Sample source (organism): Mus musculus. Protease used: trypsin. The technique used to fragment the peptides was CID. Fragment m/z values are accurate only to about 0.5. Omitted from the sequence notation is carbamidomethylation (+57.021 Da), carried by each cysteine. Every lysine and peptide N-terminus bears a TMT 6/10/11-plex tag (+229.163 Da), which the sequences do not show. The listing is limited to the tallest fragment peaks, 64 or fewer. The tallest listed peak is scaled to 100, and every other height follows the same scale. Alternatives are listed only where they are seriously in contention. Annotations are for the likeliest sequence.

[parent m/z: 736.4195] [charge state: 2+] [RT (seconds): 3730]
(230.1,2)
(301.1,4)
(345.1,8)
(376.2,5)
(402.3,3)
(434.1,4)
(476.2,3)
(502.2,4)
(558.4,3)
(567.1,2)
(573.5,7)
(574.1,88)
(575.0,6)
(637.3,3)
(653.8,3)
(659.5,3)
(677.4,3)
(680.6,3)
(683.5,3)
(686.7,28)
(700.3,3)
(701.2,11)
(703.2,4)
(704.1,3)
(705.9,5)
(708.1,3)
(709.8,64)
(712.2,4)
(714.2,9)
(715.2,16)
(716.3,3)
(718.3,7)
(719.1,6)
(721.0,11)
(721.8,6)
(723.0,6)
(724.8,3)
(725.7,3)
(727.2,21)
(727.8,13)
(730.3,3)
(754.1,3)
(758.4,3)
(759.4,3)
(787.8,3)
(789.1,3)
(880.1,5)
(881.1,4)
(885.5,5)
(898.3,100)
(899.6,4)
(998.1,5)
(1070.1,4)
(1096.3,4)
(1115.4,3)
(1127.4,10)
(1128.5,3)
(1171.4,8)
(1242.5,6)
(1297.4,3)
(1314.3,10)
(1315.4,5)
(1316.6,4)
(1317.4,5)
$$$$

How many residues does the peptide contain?
Length: 12 residues.

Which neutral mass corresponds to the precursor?
1470.824 Da, obtained as 2 × (m/z − 1.00728).

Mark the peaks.
345.1	y3
700.3	y6
898.3	y8
1171.4	y11
301.1	b1
574.1	b4
885.5	b7
1127.4	b9
754.1	b6-H2O
727.2	parent-H2O²⁺
575.0	b4 isotope
1128.5	b9 isotope

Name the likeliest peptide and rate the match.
{"ATGDPTLLELGR": 0.99}

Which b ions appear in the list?
b1, b4, b7 and b9.

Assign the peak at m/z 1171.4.
m/z 1171.4 is identified as y11, representing the last 11 residues (TGDPTLLELGR), charge 1+.

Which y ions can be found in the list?
y3, y6, y8 and y11.

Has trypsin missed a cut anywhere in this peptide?
No missed cleavages.